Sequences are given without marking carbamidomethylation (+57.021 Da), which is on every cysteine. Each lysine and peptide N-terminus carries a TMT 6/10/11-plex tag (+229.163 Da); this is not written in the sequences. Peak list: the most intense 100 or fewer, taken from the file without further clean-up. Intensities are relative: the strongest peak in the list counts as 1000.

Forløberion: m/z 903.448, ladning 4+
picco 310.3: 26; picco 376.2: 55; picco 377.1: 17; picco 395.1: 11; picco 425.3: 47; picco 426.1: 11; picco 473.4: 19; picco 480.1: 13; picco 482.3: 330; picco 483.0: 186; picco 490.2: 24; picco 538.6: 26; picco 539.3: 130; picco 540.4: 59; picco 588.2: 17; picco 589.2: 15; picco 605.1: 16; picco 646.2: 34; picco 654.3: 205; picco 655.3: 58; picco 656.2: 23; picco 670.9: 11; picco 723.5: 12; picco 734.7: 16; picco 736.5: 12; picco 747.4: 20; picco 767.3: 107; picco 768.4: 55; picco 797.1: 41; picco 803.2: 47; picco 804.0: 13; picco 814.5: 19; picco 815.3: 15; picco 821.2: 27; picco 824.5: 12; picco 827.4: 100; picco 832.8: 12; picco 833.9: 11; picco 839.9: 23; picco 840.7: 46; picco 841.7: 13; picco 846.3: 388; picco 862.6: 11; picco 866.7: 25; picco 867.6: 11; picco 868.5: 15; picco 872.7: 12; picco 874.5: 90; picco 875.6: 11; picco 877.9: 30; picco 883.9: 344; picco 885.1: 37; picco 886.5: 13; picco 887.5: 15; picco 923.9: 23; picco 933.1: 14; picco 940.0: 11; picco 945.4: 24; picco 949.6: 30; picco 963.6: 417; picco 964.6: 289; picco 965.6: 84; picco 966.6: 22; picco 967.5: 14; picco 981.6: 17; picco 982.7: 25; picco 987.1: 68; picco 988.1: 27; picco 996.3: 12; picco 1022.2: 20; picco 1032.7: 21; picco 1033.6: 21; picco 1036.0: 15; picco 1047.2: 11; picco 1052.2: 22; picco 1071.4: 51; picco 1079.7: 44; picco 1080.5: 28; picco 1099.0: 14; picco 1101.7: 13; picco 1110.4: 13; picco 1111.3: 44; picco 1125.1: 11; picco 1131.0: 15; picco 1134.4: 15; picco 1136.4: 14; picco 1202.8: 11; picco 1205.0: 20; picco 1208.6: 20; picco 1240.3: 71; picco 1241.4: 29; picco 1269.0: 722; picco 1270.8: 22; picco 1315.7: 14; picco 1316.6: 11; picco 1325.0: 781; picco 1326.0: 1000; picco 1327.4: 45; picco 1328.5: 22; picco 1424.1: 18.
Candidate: EFTDLMIEMEDQTNDVHEAGIPVLDYK
Posterior probability: 99%
Modifications: only the fixed ones
Elemental formula: C153[13C]8H250N34[15N]2O53S2
Share of listed intensity explained: 36%
Cleavages seen: 6 of 26
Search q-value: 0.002
Protein match: Plexin-B2 (PLXNB2, O15031)
Protein positions: 1252-1278
Neutral mass: 3609.763 Da
Residues whose order the peaks leave open: E1-I7, E8-I21, P22-V23
Labelled peaks: 376.2 y1 | 377.1 y1 isotope | 482.3 y6++ | 539.3 y2 | 540.4 y2 isotope | 654.3 y3 | 655.3 y3 isotope | 767.3 y4 | 768.4 y4 isotope | 963.6 y6 | 964.6 y6 isotope | 1079.7 b7 | 1080.5 b7 isotope | 1325.0 b21++

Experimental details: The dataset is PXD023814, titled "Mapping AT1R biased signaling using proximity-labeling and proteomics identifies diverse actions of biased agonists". In terms of species, the sample is from Homo sapiens. Digest: trypsin. The spectra were recorded with CID fragmentation. The fragment scans are low resolution (about ±0.5 m/z).